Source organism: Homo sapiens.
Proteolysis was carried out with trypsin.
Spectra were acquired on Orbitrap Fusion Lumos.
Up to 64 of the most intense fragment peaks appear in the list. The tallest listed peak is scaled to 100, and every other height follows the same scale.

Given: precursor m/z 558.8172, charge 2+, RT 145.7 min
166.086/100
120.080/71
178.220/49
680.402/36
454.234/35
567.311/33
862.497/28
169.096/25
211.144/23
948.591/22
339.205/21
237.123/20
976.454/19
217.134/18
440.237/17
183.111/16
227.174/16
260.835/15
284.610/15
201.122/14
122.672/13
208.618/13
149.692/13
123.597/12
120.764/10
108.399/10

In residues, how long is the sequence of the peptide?
The peptide has 10 residues.

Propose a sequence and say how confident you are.
LPIQDILSAF (confidence 99%)

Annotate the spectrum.
ion	m/z
immonium F	120.080
y1	166.086
internal LS-H2O	183.111
internal LS	201.122
b2	211.144
internal IL	227.174
y2	237.123
internal PIQ	339.205
b5	567.311
b6	680.402
b8-H2O	862.497

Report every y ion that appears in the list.
y1 and y2.

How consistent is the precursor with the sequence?
The error is -2.5 ppm relative to the theoretical m/z of 558.8186.